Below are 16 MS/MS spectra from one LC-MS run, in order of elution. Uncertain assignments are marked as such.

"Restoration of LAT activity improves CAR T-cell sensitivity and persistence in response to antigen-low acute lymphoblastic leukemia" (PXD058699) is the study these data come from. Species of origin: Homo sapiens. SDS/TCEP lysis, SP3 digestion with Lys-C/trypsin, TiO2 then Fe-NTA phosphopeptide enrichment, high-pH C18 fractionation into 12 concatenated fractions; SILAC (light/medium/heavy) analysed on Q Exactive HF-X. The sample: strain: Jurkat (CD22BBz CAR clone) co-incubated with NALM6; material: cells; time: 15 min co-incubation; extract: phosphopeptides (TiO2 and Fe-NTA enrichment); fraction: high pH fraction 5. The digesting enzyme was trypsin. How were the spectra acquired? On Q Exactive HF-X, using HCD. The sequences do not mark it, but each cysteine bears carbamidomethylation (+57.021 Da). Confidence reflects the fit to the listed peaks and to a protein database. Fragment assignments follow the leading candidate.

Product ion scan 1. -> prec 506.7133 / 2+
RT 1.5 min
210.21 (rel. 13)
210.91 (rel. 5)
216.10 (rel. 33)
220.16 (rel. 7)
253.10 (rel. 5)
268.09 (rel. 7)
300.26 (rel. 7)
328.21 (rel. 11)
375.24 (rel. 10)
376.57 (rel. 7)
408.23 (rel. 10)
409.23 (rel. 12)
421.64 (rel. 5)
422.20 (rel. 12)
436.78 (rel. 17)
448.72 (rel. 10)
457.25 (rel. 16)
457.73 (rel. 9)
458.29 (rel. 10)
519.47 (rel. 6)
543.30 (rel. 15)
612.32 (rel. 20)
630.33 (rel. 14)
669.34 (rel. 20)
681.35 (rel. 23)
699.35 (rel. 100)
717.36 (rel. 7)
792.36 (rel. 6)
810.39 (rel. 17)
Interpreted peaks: 216.10 is b2; 328.21 is y2; 457.73 is precursor-H3PO4++; 543.30 is y4; 612.32 is y5-H2O; 630.33 is y5; 699.35 is y6-H3PO4
Top candidate: SQS(ph)SSQFR(+6) - 0.75 or SQSS(ph)SQFR(+6) - 0.15 or S(ph)QSSSQFR(+6) - 0.10

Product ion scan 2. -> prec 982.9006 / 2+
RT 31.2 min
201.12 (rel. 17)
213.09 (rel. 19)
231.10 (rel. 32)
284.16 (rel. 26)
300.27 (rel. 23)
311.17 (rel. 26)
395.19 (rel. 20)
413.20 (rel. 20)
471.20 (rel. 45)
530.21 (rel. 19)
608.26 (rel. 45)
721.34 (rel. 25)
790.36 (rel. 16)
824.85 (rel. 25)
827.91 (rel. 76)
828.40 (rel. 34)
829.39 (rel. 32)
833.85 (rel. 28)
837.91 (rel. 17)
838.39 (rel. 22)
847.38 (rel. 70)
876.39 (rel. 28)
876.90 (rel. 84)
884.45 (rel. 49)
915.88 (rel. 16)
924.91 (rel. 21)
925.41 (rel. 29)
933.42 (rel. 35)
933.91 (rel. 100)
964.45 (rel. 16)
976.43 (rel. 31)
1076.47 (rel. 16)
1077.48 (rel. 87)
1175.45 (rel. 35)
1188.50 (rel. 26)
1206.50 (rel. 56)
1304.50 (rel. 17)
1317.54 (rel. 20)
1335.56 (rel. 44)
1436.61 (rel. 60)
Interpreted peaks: 201.12 is b2; 213.09 is int. TE-H2O; 231.10 is int. TE; 284.16 is b3-H2O; 311.17 is y2; 413.20 is b4-H2O; 471.20 is y3; 608.26 is y4; 721.34 is y5; 790.36 is y6-H3PO4; 833.85 is y14-H3PO4++; 847.38 is y7-H3PO4; 933.91 is precursor-H3PO4++; 976.43 is y8-H3PO4; 1077.48 is b10; 1175.45 is y9; 1206.50 is y10-H3PO4; 1304.50 is y10; 1335.56 is y11-H3PO4; 1436.61 is y12-H3PO4
Top candidate: ISTETEETEGS(ph)LHCCK(+4) - 0.98

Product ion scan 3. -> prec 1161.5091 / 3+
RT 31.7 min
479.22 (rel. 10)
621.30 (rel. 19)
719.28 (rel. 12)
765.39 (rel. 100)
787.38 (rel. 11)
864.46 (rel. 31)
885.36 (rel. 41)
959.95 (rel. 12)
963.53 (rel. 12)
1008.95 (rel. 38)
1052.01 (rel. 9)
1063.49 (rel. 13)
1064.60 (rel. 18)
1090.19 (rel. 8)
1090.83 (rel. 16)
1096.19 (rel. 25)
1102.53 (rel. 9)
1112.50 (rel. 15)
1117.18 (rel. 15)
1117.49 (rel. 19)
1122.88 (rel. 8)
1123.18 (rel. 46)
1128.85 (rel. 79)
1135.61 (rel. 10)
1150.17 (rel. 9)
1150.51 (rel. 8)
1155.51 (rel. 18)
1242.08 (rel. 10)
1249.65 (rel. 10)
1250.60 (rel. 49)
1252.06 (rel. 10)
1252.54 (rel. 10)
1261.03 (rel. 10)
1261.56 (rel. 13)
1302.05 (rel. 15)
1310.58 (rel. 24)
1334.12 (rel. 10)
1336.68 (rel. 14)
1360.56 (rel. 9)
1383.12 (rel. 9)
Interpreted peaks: 621.30 is b6-H3PO4; 719.28 is b6; 765.39 is y7; 864.46 is y8; 885.36 is b8-H3PO4; 963.53 is y9; 1128.85 is precursor-H3PO4+++; 1135.61 is y11; 1155.51 is precursor-H2O+++; 1242.08 is y25-NH3++; 1249.65 is y12; 1250.60 is y25++; 1261.03 is b25-H3PO4++; 1310.58 is b26-H3PO4++; 1334.12 is y26++; 1336.68 is y13
Top candidate: SSSQR(+6)S(ph)PS(ph)PGPNHTSNSSNASNATVVPQNSSAR(+6) - 0.45 or S(ph)SSQR(+6)SPS(ph)PGPNHTSNSSNASNATVVPQNSSAR(+6) - 0.20 or SS(ph)SQR(+6)SPS(ph)PGPNHTSNSSNASNATVVPQNSSAR(+6) - 0.10 or SSS(ph)QR(+6)SPS(ph)PGPNHTSNSSNASNATVVPQNSSAR(+6) - 0.10

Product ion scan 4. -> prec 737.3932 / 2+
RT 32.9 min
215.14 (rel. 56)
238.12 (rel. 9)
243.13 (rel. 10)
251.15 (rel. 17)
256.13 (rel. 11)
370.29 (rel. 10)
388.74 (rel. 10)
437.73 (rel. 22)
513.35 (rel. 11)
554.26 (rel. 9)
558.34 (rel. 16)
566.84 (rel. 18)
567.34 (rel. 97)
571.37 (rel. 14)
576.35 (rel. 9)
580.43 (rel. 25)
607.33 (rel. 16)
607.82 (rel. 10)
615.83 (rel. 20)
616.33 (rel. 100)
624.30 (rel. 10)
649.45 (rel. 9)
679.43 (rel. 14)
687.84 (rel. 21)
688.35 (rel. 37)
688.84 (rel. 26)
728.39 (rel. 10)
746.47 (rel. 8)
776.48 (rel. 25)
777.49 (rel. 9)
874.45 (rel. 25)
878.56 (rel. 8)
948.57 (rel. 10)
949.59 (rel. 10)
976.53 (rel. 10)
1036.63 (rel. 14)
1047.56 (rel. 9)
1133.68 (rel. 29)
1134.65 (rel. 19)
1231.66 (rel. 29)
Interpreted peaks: 215.14 is a2; 238.12 is int. PSA-H2O; 243.13 is b2; 256.13 is int. PSA; 370.29 is y3; 567.34 is y11-H3PO4++; 580.43 is y5; 607.33 is y11-H2O++; 607.82 is y11-NH3++; 616.33 is y11++; 649.45 is y6-H3PO4; 728.39 is precursor-H2O++; 777.49 is y7-H3PO4; 878.56 is y8-H3PO4; 949.59 is y9-H3PO4; 976.53 is y8; 1036.63 is y10-H3PO4; 1047.56 is y9; 1133.68 is y11-H3PO4; 1231.66 is y11
Top candidate: EIPSATQS(ph)PISK(+4)K(+4) - 0.90 or EIPSAT(ph)QSPISK(+4)K(+4) - 0.05

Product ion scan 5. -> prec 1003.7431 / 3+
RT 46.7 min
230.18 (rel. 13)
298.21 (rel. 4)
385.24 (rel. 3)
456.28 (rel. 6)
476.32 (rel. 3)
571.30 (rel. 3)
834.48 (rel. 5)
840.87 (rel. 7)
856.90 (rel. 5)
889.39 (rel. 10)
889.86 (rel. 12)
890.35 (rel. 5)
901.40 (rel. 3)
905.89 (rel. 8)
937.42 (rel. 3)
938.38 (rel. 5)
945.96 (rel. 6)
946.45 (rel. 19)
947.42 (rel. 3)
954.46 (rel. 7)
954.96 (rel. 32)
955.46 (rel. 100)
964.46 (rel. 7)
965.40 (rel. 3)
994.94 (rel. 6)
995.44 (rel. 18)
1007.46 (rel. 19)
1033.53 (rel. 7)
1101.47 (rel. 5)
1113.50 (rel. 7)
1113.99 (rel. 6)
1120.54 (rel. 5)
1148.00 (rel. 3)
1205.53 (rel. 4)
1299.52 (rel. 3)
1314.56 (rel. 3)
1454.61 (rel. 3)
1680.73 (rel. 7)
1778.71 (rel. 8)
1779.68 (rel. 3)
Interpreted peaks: 476.32 is y3; 856.90 is y15-H2O++; 901.40 is y16++; 1007.46 is y18++; 1033.53 is y8; 1113.50 is y20++; 1120.54 is y9; 1148.00 is y21-H3PO4++; 1205.53 is y22-H3PO4++
Top candidate: GLNGCDS(ph)PDPDADDSVGHSPESEDK(+4)YR(+6) - 0.90

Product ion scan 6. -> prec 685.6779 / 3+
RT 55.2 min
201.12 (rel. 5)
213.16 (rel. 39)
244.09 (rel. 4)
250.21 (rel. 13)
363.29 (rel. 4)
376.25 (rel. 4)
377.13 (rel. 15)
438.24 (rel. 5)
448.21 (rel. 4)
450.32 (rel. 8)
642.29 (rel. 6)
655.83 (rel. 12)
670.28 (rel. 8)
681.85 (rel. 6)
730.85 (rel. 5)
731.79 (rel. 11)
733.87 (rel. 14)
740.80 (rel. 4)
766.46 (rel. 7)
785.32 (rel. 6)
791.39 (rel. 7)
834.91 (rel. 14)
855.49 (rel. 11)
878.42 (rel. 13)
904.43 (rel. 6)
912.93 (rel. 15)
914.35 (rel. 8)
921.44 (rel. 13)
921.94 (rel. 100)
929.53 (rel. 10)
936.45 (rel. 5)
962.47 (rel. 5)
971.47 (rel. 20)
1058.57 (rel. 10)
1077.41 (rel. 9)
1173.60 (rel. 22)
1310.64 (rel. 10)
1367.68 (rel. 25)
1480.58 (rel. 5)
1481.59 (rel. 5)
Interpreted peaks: 201.12 is int. SL; 213.16 is b2; 250.21 is y2; 363.29 is y3; 377.13 is int. SSSD; 450.32 is y4; 655.83 is y11++; 733.87 is y13++; 766.46 is y7; 791.39 is y14++; 834.91 is y15++; 878.42 is y16++; 912.93 is y17-H2O++; 921.94 is y17++; 929.53 is y8; 962.47 is y18-H2O++; 971.47 is y18++; 1058.57 is y9; 1173.60 is y10; 1310.64 is y11; 1367.68 is y12
Top candidate: IVSSSDVGHDEYSTQSLVK(+4) - 0.99

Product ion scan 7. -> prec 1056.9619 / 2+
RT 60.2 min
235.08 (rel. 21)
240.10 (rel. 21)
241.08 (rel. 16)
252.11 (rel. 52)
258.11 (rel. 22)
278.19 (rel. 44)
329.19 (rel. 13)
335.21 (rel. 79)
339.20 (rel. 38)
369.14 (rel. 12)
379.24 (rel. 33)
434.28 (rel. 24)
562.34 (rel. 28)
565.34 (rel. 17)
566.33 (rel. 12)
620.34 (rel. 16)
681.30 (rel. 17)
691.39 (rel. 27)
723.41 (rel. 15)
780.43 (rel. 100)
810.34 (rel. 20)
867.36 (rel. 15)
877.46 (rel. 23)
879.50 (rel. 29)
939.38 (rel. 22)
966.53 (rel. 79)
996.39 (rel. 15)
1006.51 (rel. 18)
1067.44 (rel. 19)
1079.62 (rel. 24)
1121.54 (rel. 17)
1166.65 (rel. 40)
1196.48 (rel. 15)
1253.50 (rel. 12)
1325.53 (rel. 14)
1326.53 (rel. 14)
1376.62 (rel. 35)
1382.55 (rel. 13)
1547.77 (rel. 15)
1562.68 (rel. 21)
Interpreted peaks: 258.11 is b3-H2O; 278.19 is y2; 379.24 is y3; 565.34 is y5; 723.41 is y7; 780.43 is y8; 879.50 is y9; 966.53 is y10; 1079.62 is y11; 1166.65 is y12
Top candidate: TSSTCS(ph)NESLSVGGTSVTPR(+6) - 0.45 or TSS(ph)TCSNESLSVGGTSVTPR(+6) - 0.15 or TS(ph)STCSNESLSVGGTSVTPR(+6) - 0.10 or TSST(ph)CSNESLSVGGTSVTPR(+6) - 0.10

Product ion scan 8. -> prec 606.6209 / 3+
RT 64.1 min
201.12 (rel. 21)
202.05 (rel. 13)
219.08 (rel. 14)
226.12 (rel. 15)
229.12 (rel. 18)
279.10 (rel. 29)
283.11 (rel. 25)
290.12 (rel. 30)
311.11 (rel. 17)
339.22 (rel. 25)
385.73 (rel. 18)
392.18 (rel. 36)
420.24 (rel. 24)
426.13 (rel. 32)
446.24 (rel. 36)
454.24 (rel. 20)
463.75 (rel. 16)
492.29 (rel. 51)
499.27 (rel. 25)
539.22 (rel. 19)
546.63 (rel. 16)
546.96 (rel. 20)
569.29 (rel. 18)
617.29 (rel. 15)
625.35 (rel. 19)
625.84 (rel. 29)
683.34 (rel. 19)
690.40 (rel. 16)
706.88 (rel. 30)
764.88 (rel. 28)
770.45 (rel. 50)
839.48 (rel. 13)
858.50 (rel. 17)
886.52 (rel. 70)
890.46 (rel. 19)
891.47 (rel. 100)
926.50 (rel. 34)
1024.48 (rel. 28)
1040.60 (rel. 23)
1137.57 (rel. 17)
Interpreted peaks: 226.12 is b3-CH4SO; 290.12 is b3; 339.22 is y3; 385.73 is y7++; 392.18 is int. YDI; 420.24 is y8-H3PO4++; 426.13 is int. M(ox)YD; 454.24 is y4; 463.75 is y9-H3PO4++; 539.22 is int. M(ox)YDI; 569.29 is y10++; 617.29 is b6-CH4SO; 683.34 is y12++; 764.88 is y13++; 770.45 is y7; 926.50 is y9-H3PO4; 1024.48 is y9; 1137.57 is y10
Top candidate: AAM(ox)YDIISS(ph)PSK(+4)DSTK(+4) - 0.98

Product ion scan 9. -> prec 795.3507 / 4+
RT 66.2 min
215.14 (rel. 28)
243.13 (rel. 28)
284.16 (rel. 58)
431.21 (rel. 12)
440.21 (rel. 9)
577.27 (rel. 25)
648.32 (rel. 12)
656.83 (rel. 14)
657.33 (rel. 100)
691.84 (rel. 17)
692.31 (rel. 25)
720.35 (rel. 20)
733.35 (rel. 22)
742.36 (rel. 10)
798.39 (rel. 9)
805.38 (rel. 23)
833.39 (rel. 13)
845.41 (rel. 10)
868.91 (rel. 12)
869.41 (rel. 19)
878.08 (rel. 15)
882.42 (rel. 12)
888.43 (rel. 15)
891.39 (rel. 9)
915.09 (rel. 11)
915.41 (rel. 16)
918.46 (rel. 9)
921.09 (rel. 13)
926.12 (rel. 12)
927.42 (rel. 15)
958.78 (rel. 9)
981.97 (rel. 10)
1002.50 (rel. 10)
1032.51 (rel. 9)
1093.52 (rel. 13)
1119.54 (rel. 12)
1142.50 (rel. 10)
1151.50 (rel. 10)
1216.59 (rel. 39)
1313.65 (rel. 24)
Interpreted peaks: 215.14 is int. TL; 243.13 is int. LE; 284.16 is b3-H2O; 431.21 is b4; 440.21 is y3; 577.27 is y4; 648.32 is y11-H2O++; 657.33 is y11++; 691.84 is y12-H3PO4++; 692.31 is y5; 742.36 is y13-H3PO4++; 805.38 is y6; 891.39 is y15++; 918.46 is y7; 1002.50 is b10-H3PO4; 1032.51 is y8; 1119.54 is y9; 1151.50 is y21-H3PO4++; 1216.59 is y10; 1313.65 is y11
Top candidate: STLESEK(+4)PGS(ph)PEAAETS(ph)PPSNIIDHCEK(+4) - 0.95

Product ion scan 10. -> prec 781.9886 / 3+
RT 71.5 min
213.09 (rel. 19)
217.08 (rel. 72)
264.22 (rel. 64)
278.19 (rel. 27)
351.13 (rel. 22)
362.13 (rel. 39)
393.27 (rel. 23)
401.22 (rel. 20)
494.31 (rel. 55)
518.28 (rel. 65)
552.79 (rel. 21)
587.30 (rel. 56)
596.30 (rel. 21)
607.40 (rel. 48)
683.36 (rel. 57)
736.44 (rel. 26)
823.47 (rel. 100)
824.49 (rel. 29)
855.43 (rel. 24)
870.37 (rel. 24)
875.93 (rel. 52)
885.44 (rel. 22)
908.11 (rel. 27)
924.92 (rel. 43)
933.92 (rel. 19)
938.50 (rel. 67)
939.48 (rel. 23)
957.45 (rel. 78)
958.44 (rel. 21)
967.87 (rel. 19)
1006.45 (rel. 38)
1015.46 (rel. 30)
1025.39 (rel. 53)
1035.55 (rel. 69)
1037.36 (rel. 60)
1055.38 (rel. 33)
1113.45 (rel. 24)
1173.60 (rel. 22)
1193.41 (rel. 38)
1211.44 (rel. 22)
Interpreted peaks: 213.09 is int. PD; 217.08 is b2; 264.22 is y2; 362.13 is b3-H2O; 393.27 is y3; 494.31 is y4; 518.28 is y9++; 552.79 is y10-H3PO4++; 596.30 is y11-H3PO4++; 607.40 is y5; 736.44 is y6; 823.47 is y7; 870.37 is b8-H3PO4; 933.92 is y17-H3PO4++; 938.50 is y8; 1015.46 is y18-H3PO4++; 1035.55 is y9; 1037.36 is b9-H2O; 1055.38 is b9; 1211.44 is b11-H3PO4
Top candidate: DTYSDR(+6)S(ph)GSSS(ph)PDSEITELK(+4) - 0.70 or DTYS(ph)DR(+6)SGSSS(ph)PDSEITELK(+4) - 0.15

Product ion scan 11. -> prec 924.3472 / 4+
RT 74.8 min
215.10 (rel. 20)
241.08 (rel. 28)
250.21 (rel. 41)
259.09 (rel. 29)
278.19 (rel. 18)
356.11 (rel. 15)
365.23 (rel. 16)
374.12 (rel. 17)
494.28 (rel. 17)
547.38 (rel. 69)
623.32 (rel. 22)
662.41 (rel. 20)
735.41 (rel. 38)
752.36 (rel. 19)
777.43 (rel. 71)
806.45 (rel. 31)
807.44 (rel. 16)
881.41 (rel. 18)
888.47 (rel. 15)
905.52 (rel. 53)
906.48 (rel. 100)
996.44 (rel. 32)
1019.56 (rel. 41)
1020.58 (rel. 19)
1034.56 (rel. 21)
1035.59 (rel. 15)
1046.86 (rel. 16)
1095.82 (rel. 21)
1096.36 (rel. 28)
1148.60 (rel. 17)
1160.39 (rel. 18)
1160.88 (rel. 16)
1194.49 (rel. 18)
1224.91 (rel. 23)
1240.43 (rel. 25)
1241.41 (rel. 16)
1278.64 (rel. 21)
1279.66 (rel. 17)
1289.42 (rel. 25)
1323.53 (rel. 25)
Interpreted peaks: 215.10 is b2; 241.08 is int. EE-H2O; 250.21 is y2; 259.09 is int. EE; 356.11 is int. DEE-H2O; 374.12 is int. DEE; 547.38 is y5; 662.41 is y6; 777.43 is y7; 888.47 is y8-H2O; 906.48 is y8; 1019.56 is y9; 1148.60 is y10; 1224.91 is b20-H3PO4++; 1289.42 is b21-H3PO4++
Top candidate: VDEEDS(ph)DEESHHDEMS(ph)EQEEELEDDPTVVK(+4) - 0.35 or VDEEDSDEES(ph)HHDEMS(ph)EQEEELEDDPTVVK(+4) - 0.30 or VDEEDS(ph)DEES(ph)HHDEMSEQEEELEDDPTVVK(+4) - 0.25

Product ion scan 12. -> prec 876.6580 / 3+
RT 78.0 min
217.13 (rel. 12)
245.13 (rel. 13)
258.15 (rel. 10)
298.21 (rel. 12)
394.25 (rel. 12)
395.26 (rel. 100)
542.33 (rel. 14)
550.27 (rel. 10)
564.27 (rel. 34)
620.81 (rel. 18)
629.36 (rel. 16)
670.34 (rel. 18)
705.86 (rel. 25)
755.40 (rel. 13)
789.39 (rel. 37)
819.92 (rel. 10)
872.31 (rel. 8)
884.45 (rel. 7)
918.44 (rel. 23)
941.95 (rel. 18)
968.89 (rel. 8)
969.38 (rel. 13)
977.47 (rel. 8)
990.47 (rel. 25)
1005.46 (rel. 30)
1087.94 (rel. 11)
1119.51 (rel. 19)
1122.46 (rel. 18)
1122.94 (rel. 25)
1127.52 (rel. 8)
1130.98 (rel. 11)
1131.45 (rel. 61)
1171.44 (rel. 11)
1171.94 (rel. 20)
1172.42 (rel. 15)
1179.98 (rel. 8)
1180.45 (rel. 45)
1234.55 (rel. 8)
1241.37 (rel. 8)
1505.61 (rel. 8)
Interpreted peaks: 217.13 is int. FP-CO; 245.13 is int. FP; 258.15 is b3; 298.21 is y2; 395.26 is y3; 542.33 is y4; 629.36 is y5; 789.39 is y6; 918.44 is y7; 1005.46 is y8; 1119.51 is y9; 1180.45 is y20-H3PO4++; 1234.55 is y10; 1505.61 is y13-H3PO4
Top candidate: AVSGYQS(ph)HDDS(ph)SDNSECSFPFK(+4) - 0.35 or AVSGYQS(ph)HDDSS(ph)DNSECSFPFK(+4) - 0.20 or AVSGY(ph)QSHDDS(ph)SDNSECSFPFK(+4) - 0.10 or AVS(ph)GYQSHDDS(ph)SDNSECSFPFK(+4) - 0.05

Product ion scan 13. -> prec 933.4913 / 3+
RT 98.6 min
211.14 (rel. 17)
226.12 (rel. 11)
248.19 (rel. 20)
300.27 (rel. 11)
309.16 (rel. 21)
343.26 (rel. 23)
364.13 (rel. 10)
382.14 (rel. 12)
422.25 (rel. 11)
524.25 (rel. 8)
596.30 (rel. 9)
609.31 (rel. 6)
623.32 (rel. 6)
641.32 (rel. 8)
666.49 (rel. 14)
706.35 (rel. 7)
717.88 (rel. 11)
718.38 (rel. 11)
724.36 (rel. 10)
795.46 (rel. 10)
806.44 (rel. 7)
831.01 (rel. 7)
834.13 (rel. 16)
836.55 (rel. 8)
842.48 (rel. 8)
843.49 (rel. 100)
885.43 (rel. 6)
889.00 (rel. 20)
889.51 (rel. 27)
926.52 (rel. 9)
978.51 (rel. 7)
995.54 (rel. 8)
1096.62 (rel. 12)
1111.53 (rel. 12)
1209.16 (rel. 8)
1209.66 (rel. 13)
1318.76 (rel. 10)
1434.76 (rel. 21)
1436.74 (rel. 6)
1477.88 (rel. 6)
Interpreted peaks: 211.14 is int. PI; 226.12 is int. PQ; 248.19 is y2; 343.26 is int. PIK(+4); 364.13 is b3-H2O; 382.14 is b3; 422.25 is y8++; 596.30 is int. PPVSSQ; 641.32 is int. PQTNTV; 717.88 is y13++; 718.38 is y13++ 13C; 724.36 is b7-H3PO4; 806.44 is y22+++; 843.49 is y8; 889.00 is y16++; 889.51 is y16++ 13C; 926.52 is y9-H3PO4; 1096.62 is y20++; 1111.53 is y10; 1209.16 is y22++; 1209.66 is y22++ 13C; 1434.76 is y13
Top candidate: IST(ph)PQTNTVPIK(+4)PLIST(ph)PPVSSQPK(+4) - 0.45 or IS(ph)TPQTNTVPIK(+4)PLIST(ph)PPVSSQPK(+4) - 0.30 or IST(ph)PQTNTVPIK(+4)PLIS(ph)TPPVSSQPK(+4) - 0.10 or IS(ph)TPQTNTVPIK(+4)PLIS(ph)TPPVSSQPK(+4) - 0.05

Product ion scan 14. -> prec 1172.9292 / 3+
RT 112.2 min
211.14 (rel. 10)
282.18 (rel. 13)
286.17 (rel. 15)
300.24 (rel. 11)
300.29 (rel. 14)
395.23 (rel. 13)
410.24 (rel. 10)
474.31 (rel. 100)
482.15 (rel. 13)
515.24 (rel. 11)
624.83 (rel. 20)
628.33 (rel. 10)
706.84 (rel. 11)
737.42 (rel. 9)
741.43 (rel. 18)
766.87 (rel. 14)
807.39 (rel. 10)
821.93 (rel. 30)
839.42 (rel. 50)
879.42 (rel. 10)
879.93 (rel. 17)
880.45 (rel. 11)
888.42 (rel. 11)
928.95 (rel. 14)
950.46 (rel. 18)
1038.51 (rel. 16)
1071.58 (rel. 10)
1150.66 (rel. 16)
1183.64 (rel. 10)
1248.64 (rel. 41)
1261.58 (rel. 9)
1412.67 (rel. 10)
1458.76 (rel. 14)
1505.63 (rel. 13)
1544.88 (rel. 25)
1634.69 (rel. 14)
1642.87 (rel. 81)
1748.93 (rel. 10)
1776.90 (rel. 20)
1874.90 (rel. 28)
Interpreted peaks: 211.14 is int. PL; 395.23 is int. PSPL; 410.24 is int. PQAL; 474.31 is y4; 624.83 is y11++; 741.43 is y7-H3PO4; 821.93 is y15++; 839.42 is y7; 879.42 is b17-H2O++; 888.42 is b17++; 928.95 is b18-H2O++; 950.46 is y8-NH3; 1038.51 is y9; 1150.66 is y11-H3PO4; 1248.64 is y11; 1458.76 is y13; 1544.88 is y15-H3PO4; 1642.87 is y15; 1776.90 is b18-H3PO4; 1874.90 is b18
Top candidate: GSVPS(ph)PSPR(+6)PQALDATQVPSPLPLAQPST(ph)PPVR(+6) - 0.25 or GSVPSPS(ph)PR(+6)PQALDATQVPSPLPLAQPST(ph)PPVR(+6) - 0.10 or GSVPS(ph)PSPR(+6)PQALDATQVPSPLPLAQPS(ph)TPPVR(+6) - 0.10 or GS(ph)VPSPSPR(+6)PQALDATQVPSPLPLAQPST(ph)PPVR(+6) - 0.05

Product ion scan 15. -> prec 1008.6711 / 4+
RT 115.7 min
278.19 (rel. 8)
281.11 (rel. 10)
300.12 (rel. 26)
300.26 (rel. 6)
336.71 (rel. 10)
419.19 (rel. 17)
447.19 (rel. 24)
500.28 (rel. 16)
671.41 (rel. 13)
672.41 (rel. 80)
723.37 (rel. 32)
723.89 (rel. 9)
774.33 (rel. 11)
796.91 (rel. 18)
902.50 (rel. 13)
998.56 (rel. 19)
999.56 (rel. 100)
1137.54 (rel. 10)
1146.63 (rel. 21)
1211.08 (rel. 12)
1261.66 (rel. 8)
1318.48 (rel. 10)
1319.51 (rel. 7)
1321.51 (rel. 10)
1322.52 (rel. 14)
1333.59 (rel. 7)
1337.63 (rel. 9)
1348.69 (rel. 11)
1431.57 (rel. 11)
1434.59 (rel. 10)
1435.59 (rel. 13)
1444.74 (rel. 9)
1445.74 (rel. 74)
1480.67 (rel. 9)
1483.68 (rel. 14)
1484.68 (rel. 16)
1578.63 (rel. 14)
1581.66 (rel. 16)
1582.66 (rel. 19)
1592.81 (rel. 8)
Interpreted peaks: nothing assigned
Top candidate: not identified

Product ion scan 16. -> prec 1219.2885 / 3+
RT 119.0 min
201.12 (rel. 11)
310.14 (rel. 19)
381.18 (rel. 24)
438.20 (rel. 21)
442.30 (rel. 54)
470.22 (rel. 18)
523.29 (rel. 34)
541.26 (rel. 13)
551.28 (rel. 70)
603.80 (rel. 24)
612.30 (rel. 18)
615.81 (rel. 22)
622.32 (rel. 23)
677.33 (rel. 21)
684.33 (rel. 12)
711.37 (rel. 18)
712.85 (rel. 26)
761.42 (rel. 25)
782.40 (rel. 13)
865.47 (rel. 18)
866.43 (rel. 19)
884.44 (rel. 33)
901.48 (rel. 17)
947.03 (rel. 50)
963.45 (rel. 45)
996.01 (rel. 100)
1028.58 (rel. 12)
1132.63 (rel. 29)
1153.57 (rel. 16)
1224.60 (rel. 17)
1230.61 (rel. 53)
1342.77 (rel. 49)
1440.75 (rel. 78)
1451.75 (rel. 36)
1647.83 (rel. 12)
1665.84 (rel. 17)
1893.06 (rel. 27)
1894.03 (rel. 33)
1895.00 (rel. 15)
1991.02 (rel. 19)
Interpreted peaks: 201.12 is b2; 310.14 is int. PPD; 381.18 is int. APPD; 438.20 is int. PPDAG; 442.30 is y4; 470.22 is int. PATAE; 541.26 is int. PATAEA; 551.28 is int. PPDAGL; 615.81 is y12++; 865.47 is y9-H3PO4; 866.43 is b9-H2O; 884.44 is b9; 947.03 is y20-H3PO4++; 963.45 is y9; 996.01 is y20++; 1132.63 is y12-H3PO4; 1153.57 is b12; 1230.61 is y12; 1342.77 is y14-H3PO4; 1440.75 is y14; 1647.83 is b18-H2O; 1665.84 is b18; 1991.02 is y20
Top candidate: TVLGPDTAEPATAEAAVAPPDAGLPLPGLPAEGS(ph)PPPK(+4) - 0.60